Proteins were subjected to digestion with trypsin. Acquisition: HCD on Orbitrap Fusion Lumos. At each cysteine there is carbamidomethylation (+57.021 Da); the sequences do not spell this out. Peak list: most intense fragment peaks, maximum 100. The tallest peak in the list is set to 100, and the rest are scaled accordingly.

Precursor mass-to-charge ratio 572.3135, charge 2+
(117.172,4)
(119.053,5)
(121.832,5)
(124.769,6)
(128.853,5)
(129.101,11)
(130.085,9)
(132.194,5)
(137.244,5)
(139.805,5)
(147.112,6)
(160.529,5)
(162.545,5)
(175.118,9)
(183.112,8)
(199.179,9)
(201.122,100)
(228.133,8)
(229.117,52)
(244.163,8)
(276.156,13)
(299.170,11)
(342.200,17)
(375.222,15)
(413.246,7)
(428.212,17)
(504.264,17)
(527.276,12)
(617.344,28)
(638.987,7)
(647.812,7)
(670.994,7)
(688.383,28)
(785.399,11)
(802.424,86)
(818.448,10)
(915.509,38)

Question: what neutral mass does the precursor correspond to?
M = (m/z − 1.00728) × 2 = 1142.612 Da.

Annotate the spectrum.
147.112 = y1 +K | 276.156 = y2 +E | 375.222 = y3 +V | 504.264 = y4 +E | 617.344 = y5 +L | 688.383 = y6 +A | 802.424 = y7 +N | 915.509 = y8 +I | 229.117 = b2 +DL | 342.200 = b3 +I | 527.276 = b5 +NA | 129.101 = y1-H2O | 130.085 = y1-NH3 | 785.399 = y7-NH3 | 201.122 = a2 | 228.133 = internal-IN | 299.170 = internal-INA | 428.212 = internal-NALE

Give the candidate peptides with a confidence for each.
#1 DLINALEVEK	high, 99%

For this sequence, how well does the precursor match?
The calculated m/z comes out at 572.3164, for an error of -5.1 ppm.

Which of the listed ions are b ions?
b2, b3 and b5.